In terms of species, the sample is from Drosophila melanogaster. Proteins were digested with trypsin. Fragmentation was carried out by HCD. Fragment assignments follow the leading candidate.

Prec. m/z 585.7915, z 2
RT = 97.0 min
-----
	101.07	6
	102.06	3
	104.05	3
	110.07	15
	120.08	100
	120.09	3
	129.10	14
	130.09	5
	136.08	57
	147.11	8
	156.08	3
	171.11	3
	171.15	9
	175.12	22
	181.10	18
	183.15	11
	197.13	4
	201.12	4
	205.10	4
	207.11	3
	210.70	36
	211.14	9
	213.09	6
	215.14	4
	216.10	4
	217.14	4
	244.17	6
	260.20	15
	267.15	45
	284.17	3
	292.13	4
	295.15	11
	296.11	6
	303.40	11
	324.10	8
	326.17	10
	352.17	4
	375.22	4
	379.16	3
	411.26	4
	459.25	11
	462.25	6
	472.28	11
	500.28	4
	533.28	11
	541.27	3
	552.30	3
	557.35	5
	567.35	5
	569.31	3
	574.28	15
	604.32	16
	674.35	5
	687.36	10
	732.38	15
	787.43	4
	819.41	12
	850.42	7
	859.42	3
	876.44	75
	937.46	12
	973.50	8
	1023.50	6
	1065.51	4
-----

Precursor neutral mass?
1169.568 Da; that is (m/z − 1.00728) times 2.

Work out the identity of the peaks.
immonium Q (101.07); immonium F (120.08); y1 (175.12); internal FG (205.10); internal SQ (216.10); a2 (267.15); internal FGS (292.13); b2 (295.15); b3 (352.17); y3 (462.25); y4 (533.28); y5 (604.32); y6 (732.38); y7 (819.41); y8 (876.44); y9 (1023.50)

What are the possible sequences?
FFGSQAATWR [99%]